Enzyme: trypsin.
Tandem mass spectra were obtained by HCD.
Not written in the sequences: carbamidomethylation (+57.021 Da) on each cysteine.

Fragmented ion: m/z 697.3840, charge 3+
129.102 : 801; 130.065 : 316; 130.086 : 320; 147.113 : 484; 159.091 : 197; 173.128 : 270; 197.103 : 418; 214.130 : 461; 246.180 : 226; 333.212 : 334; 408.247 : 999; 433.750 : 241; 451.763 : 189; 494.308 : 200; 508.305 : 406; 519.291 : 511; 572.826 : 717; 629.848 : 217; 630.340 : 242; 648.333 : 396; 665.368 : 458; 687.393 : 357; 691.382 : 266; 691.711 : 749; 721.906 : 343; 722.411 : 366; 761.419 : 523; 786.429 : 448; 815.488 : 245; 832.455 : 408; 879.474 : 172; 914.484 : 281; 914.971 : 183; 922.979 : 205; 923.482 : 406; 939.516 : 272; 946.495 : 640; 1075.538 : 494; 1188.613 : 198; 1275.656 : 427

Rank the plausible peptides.
GRPKTFKSLENAIEWSVK
Est. probability: 0.99
Lower-ranked matches: n/a

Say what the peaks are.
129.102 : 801 [y1-H2O]; 130.065 : 316 [?]; 130.086 : 320 [y1-NH3]; 147.113 : 484 [y1]; 159.091 : 197 [immonium W]; 173.128 : 270 [?]; 197.103 : 418 [b2-NH3]; 214.130 : 461 [b2]; 246.180 : 226 [y2]; 333.212 : 334 [y3]; 408.247 : 999 [b7^2]; 433.750 : 241 [?]; 451.763 : 189 [b8^2]; 494.308 : 200 [?]; 508.305 : 406 [b9^2]; 519.291 : 511 [y4]; 572.826 : 717 [b10^2]; 629.848 : 217 [b11^2]; 630.340 : 242 [?]; 648.333 : 396 [y5]; 665.368 : 458 [b12^2]; 687.393 : 357 [b6]; 691.382 : 266 [precursor-H2O^3]; 691.711 : 749 [precursor-NH3^3]; 721.906 : 343 [b13^2]; 722.411 : 366 [b13^2 isotope]; 761.419 : 523 [y6]; 786.429 : 448 [b14^2]; 815.488 : 245 [b7]; 832.455 : 408 [y7]; 879.474 : 172 [b15^2]; 914.484 : 281 [?]; 914.971 : 183 [?]; 922.979 : 205 [b16^2]; 923.482 : 406 [b16^2 isotope]; 939.516 : 272 [?]; 946.495 : 640 [y8]; 1075.538 : 494 [y9]; 1188.613 : 198 [y10]; 1275.656 : 427 [y11]

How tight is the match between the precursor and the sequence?
Theory gives m/z 697.3846; the error is then -0.9 ppm.